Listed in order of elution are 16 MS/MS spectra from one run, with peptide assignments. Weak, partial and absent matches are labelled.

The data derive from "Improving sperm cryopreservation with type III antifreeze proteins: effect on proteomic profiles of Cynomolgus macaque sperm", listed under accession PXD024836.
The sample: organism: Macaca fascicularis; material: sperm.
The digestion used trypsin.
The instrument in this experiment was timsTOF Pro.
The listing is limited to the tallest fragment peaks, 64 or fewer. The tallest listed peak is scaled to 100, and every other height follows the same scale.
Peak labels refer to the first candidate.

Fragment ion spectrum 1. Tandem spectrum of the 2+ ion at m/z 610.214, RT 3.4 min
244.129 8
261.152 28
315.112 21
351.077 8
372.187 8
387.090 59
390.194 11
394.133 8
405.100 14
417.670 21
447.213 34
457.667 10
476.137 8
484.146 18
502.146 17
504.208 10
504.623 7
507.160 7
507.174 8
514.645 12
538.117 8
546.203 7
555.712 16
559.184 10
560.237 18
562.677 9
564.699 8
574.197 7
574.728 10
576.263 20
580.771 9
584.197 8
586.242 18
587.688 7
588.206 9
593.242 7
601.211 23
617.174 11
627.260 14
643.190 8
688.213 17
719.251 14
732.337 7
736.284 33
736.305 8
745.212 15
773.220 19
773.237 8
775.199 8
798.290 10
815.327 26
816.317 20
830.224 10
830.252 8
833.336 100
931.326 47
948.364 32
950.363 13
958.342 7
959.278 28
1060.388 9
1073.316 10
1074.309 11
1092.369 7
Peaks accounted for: y2 at 261.152 | y3 at 390.194 | y4 at 447.213 | y5 at 576.263 | y6 at 736.284 | y7 at 833.336 | y8 at 948.364 | b3 at 387.090 | b4 at 484.146 | b6 at 773.220 | b7 at 830.252 | b8 at 959.278 | b9 at 1073.316 | y2-NH3 at 244.129 | y3-H2O at 372.187 | y6-NH3 at 719.251 | y7-H2O at 815.327 | y7-NH3 at 816.317 | y8-NH3 at 931.326 | precursor-H2O++ at 601.211 | int C[Carbamidomethyl]EGE at 476.137
Candidate: C[Carbamidomethyl]E[Dehydrated]DPC[Carbamidomethyl]EGENK (85%)

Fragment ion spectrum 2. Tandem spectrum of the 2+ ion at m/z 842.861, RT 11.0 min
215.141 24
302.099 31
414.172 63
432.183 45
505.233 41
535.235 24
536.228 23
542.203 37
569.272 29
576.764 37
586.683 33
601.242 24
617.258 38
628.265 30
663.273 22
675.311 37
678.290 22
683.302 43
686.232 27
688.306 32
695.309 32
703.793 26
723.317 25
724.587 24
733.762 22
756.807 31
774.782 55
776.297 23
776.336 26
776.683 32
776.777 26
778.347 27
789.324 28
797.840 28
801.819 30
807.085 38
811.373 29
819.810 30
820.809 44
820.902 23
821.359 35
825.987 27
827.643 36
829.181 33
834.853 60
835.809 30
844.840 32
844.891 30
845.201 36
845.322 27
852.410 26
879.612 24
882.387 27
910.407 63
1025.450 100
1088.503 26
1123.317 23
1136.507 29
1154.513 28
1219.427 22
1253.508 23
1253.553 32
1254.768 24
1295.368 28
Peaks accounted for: nothing assigned
Candidate: no confident match

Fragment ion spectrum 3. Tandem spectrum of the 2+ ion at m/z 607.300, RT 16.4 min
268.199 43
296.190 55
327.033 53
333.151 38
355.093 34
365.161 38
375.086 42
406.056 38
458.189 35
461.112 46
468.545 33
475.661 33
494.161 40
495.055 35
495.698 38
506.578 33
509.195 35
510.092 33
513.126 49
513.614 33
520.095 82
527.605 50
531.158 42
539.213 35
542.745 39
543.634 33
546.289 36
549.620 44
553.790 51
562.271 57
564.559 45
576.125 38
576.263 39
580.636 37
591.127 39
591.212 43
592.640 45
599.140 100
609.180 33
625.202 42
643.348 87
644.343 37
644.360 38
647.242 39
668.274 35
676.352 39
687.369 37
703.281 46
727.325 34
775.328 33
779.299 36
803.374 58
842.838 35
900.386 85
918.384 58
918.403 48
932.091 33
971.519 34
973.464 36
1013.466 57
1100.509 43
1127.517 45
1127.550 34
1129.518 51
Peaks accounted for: y5 at 546.289 | y6 at 643.348 | y7 at 803.374 | y8 at 900.386 | y9 at 1013.466 | y10 at 1100.509 | b3-H2O at 296.190
Candidate: LSIN[Ammonia-loss]C[Carbamidomethyl]PSQGVR (40%)

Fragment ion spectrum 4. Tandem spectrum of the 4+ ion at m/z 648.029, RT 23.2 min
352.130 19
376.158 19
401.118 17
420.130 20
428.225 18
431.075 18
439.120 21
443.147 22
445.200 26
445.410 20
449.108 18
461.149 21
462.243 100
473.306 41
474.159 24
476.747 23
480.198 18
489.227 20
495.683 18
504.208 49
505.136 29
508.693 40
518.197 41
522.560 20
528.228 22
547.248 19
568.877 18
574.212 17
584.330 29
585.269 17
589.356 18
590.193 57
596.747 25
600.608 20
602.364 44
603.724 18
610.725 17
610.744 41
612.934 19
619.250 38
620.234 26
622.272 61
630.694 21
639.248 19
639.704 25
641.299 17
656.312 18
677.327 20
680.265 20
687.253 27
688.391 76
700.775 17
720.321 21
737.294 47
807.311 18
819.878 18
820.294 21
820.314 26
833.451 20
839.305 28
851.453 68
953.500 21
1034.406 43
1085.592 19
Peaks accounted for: y4 at 473.306 | y6 at 688.391 | y7 at 851.453 | y8++ at 476.747 | y13++ at 819.878 | b3 at 461.149 | b4 at 590.193 | b5 at 687.253 | b8 at 1034.406 | b9++ at 610.744 | y5-NH3 at 584.330 | y7-H2O at 833.451 | b3-H2O at 443.147 | b8-H2O++ at 508.693
Candidate: HYC[Carbamidomethyl]EPYTT[Dehydrated]WC[Carbamidomethyl]QETYSQTKPK (25%); else HYC[Carbamidomethyl]EPYTTWC[Carbamidomethyl]QET[Dehydrated]YSQTKPK (5%); else HYC[Carbamidomethyl]EPYTTWC[Carbamidomethyl]QE[Dehydrated]TYSQTKPK (5%)
Localization is not certain.

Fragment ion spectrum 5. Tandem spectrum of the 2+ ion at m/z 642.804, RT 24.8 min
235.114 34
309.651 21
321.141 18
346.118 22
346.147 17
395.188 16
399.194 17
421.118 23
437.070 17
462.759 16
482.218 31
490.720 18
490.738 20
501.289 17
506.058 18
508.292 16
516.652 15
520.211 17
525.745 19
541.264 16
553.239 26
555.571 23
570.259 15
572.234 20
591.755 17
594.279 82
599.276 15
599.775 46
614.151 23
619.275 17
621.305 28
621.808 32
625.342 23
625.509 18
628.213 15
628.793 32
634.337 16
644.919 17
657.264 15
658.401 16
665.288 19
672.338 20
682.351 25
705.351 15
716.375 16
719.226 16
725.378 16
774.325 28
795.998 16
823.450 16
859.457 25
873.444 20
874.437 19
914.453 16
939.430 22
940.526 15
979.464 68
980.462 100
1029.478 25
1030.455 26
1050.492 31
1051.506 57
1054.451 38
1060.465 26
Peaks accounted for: y4 at 508.292 | y8 at 979.464 | y9 at 1050.492 | y9++ at 525.745 | y10++ at 594.279 | b2 at 235.114
Candidate: PHAPNEMLYGR (45%)

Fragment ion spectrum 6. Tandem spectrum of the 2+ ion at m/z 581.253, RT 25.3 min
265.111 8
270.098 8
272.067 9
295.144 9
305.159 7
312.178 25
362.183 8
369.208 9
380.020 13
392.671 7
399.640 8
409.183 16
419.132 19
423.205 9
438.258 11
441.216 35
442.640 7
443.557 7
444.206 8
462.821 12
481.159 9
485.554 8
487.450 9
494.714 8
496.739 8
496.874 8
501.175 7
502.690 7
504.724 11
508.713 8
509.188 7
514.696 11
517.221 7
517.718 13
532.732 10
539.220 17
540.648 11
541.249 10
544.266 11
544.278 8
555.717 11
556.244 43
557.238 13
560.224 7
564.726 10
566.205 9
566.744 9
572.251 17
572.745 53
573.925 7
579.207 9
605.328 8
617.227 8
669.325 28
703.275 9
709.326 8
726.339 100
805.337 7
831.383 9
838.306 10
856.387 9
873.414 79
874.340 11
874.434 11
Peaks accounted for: y2 at 312.178 | y3 at 441.216 | y4 at 556.244 | y5 at 669.325 | y6 at 726.339 | y7 at 873.414 | y8++ at 517.221 | y2-NH3 at 295.144 | y3-H2O at 423.205 | y4-NH3 at 539.220 | y6-NH3 at 709.326 | y7-NH3 at 856.387 | y8-NH3++ at 508.713 | b2-NH3 at 272.067 | b3-NH3 at 419.132 | b6-H2O at 703.275 | precursor-H2O++ at 572.251 | precursor-NH3++ at 572.745
Candidate: QC[Carbamidomethyl]FGLDEHR (99%)

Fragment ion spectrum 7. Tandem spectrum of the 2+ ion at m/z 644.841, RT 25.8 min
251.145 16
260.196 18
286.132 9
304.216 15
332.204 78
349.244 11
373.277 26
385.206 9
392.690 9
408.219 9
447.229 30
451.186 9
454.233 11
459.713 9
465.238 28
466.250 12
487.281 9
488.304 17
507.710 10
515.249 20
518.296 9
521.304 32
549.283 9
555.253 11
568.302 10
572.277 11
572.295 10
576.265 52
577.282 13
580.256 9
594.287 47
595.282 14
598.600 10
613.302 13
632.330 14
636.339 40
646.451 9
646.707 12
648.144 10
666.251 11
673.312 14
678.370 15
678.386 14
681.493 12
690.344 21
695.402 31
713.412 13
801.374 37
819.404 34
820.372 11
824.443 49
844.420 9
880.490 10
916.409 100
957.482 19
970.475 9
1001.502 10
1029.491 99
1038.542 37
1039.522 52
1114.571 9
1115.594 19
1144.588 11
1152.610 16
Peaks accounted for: y2 at 260.196 | y3 at 373.277 | y6 at 695.402 | y7 at 824.443 | y9 at 1038.542 | b2 at 251.145 | b4 at 465.238 | b5 at 594.287 | b7 at 819.404 | b8 at 916.409 | b9 at 1029.491 | b9++ at 515.249 | y6-NH3 at 678.386 | b3-H2O at 332.204 | b4-H2O at 447.229 | b5-H2O at 576.265 | b7-H2O at 801.374 | a9 at 1001.502 | precursor-NH3++ at 636.339
Candidate: HLVDEPQN[Ammonia-loss]LIK (60%); else HLVDEPQ[Ammonia-loss]NLIK (15%)
Localization is not certain.

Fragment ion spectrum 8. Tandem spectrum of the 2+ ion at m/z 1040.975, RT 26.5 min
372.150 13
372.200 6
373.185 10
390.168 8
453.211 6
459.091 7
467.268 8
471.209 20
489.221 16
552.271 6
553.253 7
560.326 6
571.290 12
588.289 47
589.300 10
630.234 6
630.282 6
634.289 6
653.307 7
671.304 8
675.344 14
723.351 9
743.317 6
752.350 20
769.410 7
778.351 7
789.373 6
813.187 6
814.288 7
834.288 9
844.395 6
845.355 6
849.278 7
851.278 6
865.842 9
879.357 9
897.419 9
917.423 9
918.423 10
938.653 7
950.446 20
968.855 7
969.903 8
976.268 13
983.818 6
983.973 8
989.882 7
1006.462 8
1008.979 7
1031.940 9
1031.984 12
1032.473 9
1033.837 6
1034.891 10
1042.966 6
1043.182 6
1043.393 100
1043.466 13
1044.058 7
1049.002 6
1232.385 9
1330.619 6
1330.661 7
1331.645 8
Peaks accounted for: y7 at 789.373 | y8 at 917.423 | y12 at 1330.619 | y18++ at 983.973 | b4 at 390.168 | b5 at 489.221 | b6 at 588.289 | b9 at 950.446 | b4-H2O at 372.150 | b5-H2O at 471.209 | precursor-H2O++ at 1031.984 | precursor-NH3++ at 1032.473
Candidate: NSTSVVYQADVQDN[Deamidated]GINQK (30%)

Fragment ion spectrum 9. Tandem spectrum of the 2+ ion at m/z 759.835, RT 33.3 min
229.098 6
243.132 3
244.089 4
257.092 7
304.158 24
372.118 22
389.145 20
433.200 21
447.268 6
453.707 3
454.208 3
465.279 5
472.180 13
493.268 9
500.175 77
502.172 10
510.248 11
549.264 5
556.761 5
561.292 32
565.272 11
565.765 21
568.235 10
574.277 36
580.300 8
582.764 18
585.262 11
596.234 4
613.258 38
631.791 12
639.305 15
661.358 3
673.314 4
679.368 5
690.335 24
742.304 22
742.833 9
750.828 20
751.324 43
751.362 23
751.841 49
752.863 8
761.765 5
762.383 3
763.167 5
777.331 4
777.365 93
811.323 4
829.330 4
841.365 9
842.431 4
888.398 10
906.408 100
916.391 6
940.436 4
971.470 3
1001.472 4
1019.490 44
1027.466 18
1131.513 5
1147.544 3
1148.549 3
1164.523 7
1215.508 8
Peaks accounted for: y2 at 304.158 | y3 at 433.200 | y4 at 561.292 | y5 at 690.335 | y6 at 777.365 | y7 at 906.408 | y7++ at 453.707 | y8 at 1019.490 | y8++ at 510.248 | y9 at 1147.544 | y9++ at 574.277 | y10++ at 631.791 | b2 at 257.092 | b3 at 372.118 | b4 at 500.175 | b5 at 613.258 | b6 at 742.304 | b7 at 829.330 | b10 at 1215.508 | y5-NH3 at 673.314 | y7-H2O at 888.398 | y8-H2O at 1001.472 | y9-H2O++ at 565.272 | y9-NH3++ at 565.765 | b5-NH3 at 596.234 | b7-H2O at 811.323 | a2 at 229.098 | a4 at 472.180 | a5 at 585.262 | precursor-H2O++ at 750.828 | precursor-NH3++ at 751.324 | int LE at 243.132 | int DQ at 244.089 | y7++ M+1 at 454.208 | y9 M+1 at 1148.549
Candidate: C[Pyro-carbamidomethyl]LDQLESEKEER (75%)

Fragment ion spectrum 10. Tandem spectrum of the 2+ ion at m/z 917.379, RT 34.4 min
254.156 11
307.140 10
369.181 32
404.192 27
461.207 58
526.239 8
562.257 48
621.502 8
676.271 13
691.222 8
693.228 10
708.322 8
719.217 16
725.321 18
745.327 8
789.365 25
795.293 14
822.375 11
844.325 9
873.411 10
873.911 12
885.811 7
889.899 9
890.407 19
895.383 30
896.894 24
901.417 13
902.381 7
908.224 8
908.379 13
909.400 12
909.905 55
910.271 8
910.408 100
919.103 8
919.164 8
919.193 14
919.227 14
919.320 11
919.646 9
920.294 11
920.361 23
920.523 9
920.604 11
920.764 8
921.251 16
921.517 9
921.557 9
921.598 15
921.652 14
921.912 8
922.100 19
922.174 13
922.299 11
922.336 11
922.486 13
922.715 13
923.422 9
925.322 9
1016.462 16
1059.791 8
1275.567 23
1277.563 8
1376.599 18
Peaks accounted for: y10 at 1016.462 | b5 at 719.217 | b15++ at 844.325 | precursor-H2O++ at 908.379
Candidate: PC[Carbamidomethyl]C[Carbamidomethyl]DWVGDEGAGHFVK (50%)

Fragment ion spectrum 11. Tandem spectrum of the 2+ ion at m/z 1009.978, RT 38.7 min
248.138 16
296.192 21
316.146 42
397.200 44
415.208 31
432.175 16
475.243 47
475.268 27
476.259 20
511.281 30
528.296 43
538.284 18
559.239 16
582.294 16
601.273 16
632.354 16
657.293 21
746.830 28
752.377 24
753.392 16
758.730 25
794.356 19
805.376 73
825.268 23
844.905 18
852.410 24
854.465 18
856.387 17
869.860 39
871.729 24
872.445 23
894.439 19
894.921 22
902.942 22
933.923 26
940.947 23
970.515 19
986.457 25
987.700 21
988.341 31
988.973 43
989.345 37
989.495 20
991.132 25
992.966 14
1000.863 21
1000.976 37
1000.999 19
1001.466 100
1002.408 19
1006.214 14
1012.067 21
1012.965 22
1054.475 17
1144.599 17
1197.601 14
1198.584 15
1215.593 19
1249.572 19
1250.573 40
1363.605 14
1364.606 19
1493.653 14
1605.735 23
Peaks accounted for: y4 at 475.268 | y7 at 805.376 | y11 at 1249.572 | y12 at 1363.605 | y15++ at 852.410 | y16++ at 902.942 | b3 at 316.146 | b4 at 415.208 | b5 at 528.296 | b9 at 986.457 | y14-NH3++ at 794.356 | y16-NH3++ at 894.439 | b4-H2O at 397.200 | b7-H2O at 752.377 | precursor-H2O++ at 1000.976 | precursor-NH3++ at 1001.466 | y12 M+1 at 1364.606
Candidate: DVTVLQNTDGK[Carbamyl]NTDAWAK (35%)

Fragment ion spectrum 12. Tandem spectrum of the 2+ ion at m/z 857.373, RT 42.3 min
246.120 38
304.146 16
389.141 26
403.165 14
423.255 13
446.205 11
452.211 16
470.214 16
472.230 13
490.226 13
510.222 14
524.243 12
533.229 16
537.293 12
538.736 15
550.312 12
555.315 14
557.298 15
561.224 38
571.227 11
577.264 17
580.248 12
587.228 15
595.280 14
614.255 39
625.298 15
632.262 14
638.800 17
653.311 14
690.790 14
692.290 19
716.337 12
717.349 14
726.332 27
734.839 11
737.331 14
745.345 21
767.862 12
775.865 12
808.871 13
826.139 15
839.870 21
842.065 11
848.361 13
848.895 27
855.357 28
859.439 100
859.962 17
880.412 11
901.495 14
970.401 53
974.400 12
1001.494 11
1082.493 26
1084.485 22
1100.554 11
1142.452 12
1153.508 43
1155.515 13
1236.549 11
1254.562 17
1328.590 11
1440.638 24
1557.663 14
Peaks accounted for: y5 at 692.290 | y6 at 855.357 | y8 at 1082.493 | y9 at 1153.508 | y9++ at 577.264 | y10 at 1254.562 | y12 at 1440.638 | b3 at 389.141 | b5 at 561.224 | b6 at 632.262 | b7 at 745.345 | y8-NH3++ at 533.229 | y10-H2O at 1236.549 | b6-H2O at 614.255 | a2 at 246.120 | a7 at 717.349 | precursor-H2O++ at 848.361
Candidate: C[Carbamidomethyl]LDATALNYDLC[Carbamidomethyl]ER (99%)

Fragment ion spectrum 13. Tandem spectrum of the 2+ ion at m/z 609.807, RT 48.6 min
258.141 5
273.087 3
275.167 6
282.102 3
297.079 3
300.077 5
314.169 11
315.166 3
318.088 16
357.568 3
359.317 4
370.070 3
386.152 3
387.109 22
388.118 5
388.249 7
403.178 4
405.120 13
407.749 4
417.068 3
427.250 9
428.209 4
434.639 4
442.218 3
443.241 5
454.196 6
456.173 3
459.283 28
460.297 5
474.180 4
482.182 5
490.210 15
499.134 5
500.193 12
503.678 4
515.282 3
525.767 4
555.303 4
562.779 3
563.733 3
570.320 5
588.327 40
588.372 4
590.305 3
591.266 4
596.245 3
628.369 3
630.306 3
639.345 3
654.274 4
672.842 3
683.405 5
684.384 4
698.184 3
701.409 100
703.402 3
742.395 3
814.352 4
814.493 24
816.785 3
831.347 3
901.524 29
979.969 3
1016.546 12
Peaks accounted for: y2 at 275.167 | y3 at 388.249 | y4 at 459.283 | y5 at 588.327 | y6 at 701.409 | y7 at 814.493 | y7++ at 407.749 | y8 at 901.524 | y9 at 1016.546 | b3 at 318.088 | b4 at 405.120 | y2-NH3 at 258.141 | y5-H2O at 570.320 | y6-H2O at 683.405 | y6-NH3 at 684.384 | b3-H2O at 300.077 | b4-H2O at 387.109 | b5-H2O at 500.193 | int LEA at 314.169 | int SDSI at 403.178 | int ILEA at 427.250 | int SILE at 443.241
Candidate: N[Deamidated]SDSILEAIQK (99%)

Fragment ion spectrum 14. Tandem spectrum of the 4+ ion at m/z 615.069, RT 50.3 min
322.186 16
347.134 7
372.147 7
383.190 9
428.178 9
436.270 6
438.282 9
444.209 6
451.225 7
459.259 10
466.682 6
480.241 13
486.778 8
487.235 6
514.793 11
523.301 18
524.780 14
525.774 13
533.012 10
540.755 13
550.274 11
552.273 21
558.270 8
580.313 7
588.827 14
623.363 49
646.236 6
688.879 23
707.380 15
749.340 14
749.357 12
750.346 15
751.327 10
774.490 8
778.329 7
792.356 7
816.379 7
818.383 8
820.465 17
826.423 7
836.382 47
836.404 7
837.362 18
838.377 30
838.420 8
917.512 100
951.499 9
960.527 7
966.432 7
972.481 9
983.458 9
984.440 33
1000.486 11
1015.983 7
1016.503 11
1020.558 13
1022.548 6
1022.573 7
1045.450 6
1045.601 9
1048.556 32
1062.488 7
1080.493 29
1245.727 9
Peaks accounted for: y2 at 322.186 | y3 at 451.225 | y4 at 552.273 | y6 at 750.346 | y7 at 837.362 | y8 at 984.440 | y13++ at 749.340 | y18++ at 1016.503 | y19++++ at 533.012 | b12 at 1245.727 | b12++ at 623.363 | b13++ at 688.879 | y8-H2O at 966.432 | int PGLD at 383.190 | int PLAR at 438.282 | int PPGLD at 480.241
Candidate: SLKPLARPPGLDMPFSN[Ammonia-loss]TTEFR (40%)

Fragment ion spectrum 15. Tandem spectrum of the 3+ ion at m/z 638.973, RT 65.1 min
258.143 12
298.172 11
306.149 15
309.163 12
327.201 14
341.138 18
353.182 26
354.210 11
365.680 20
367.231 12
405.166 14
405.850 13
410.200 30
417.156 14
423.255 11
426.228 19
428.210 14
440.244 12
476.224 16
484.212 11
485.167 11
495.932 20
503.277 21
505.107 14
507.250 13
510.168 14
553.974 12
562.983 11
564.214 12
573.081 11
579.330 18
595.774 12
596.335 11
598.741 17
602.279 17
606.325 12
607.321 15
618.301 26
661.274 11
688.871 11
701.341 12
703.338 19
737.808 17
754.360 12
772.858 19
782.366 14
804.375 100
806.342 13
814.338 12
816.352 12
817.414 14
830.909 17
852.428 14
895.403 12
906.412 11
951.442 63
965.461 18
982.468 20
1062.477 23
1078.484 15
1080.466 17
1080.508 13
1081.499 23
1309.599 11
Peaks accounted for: y4 at 503.277 | y5 at 618.301 | y6 at 804.375 | y7 at 951.442 | y7++ at 476.224 | y8 at 1080.508 | y10 at 1309.599 | b3 at 353.182 | b4 at 410.200 | b5 at 507.250 | b6 at 606.325 | y2-H2O at 258.143 | y8-H2O at 1062.477 | y9-H2O++ at 595.774 | y13-H2O++ at 772.858 | b8-H2O at 817.414 | int PVT at 298.172 | int LGPV at 367.231 | int PVTQ at 426.228
Candidate: [Glu->pyro-Glu]-EQLGPVTQEFWDNLEK (55%)

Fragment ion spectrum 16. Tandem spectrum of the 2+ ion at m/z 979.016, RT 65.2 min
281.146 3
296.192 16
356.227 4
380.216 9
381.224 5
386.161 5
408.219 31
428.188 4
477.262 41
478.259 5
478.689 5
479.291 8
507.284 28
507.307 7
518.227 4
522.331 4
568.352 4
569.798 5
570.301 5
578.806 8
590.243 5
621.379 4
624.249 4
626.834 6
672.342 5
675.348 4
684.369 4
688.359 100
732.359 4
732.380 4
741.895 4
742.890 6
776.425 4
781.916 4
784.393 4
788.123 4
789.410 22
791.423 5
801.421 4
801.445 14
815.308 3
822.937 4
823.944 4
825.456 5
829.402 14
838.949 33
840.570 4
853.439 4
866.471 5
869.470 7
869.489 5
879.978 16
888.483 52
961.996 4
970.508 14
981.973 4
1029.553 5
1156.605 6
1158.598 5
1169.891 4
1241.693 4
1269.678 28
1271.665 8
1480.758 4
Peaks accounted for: y2 at 281.146 | y3 at 380.216 | y4 at 477.262 | y6 at 688.359 | y7 at 801.445 | b8 at 869.489 | b10 at 1156.605 | b10++ at 578.806 | b11 at 1269.678 | b13 at 1480.758 | b14++ at 789.410 | b15++ at 838.949 | b16++ at 888.483 | b10-H2O++ at 569.798 | b10-NH3++ at 570.301 | b11-NH3++ at 626.834 | b12-NH3++ at 675.348 | b13-NH3++ at 732.380 | b16-NH3++ at 879.978 | a11 at 1241.693 | precursor-NH3++ at 970.508 | int PVV at 296.192 | int PNPV at 408.219 | int PNPVV at 507.284
Candidate: RTPVLSSQTWLPNPVVY (90%)